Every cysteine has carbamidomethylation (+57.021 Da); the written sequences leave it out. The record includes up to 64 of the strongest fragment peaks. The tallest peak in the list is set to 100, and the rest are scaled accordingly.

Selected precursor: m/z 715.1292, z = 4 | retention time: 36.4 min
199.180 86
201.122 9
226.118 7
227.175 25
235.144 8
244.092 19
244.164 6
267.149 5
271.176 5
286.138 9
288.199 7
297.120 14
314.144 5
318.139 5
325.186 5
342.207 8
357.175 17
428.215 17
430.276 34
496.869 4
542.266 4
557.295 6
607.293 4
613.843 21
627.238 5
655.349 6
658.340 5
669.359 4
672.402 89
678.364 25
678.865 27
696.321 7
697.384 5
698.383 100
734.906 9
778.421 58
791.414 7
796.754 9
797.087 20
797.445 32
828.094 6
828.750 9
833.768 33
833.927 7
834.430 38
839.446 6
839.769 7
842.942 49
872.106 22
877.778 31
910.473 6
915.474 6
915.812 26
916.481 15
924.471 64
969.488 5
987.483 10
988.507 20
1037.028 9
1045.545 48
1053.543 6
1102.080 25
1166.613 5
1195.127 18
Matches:
1. LLDQGQLNKYESLELCRPVLQQGR [confident, 98%]
Chemical formula: C123H205N37O39S; Error: -1.4 ppm; Intensity explained: 54%; Backbone bonds with an ion: 14 of 23; Residues whose order the peaks leave open: G5-Q6, C16-R24
Fragment assignments: 557.295 y9++ | 613.843 y10++ | 678.364 y11++ | 734.906 y12++ | 778.421 y13++ | 842.942 y14++ | 924.471 y15++ | 988.507 y16++ | 1045.545 y17++ | 1102.080 y18++ | 796.754 y20+++ | 839.446 y21+++ | 877.778 y22+++ | 915.474 y23+++ | 227.175 b2 | 342.207 b3 | 655.349 b6 | 669.359 y11-H2O++ | 833.927 y14-H2O++ | 834.430 y14-NH3++ | 1037.028 y17-NH3++ | 199.180 a2 | 201.122 int. SL | 244.092 int. DQ | 314.144 int. QGQ | 357.175 int. LDQ | 678.865 y11++ isotope | 797.087 y20+++ isotope

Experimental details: The biological material was derived from Homo sapiens. Recorded for this sample: material: lung tissue; clinical group: lung squamous cell carcinoma tumor; method: label-free LC-MS/MS, Q Exactive, basic reversed-phase fractionation; fraction: bRPLC fraction 07. Fragmentation used: HCD.